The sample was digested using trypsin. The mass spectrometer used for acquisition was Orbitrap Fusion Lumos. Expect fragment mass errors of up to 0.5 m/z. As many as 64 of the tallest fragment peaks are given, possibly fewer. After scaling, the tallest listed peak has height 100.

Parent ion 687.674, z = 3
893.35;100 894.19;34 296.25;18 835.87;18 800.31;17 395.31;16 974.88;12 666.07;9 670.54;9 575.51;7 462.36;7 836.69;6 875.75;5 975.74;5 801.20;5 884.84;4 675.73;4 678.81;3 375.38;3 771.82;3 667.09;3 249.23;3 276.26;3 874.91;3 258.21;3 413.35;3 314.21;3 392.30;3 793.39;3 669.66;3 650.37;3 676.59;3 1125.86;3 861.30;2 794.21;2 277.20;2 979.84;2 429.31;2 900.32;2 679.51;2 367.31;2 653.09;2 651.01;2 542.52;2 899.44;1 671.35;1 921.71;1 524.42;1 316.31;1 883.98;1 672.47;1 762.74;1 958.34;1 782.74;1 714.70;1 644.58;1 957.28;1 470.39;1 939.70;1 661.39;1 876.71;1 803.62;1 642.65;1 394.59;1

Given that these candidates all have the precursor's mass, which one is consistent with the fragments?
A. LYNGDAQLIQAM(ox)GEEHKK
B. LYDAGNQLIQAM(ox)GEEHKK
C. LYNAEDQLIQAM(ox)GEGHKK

Result: B, LYDAGNQLIQAM(ox)GEEHKK.

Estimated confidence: very high, 99%
Peaks accounted for: 670.54 is y5, 771.82 is y13^2+, 800.31 is y14^2+, 835.87 is y15^2+, 893.35 is y16^2+, 974.88 is y17^2+, 392.30 is b3, 875.75 is b8, 395.31 is y3-17, 671.35 is y5 isotope, 876.71 is b8 isotope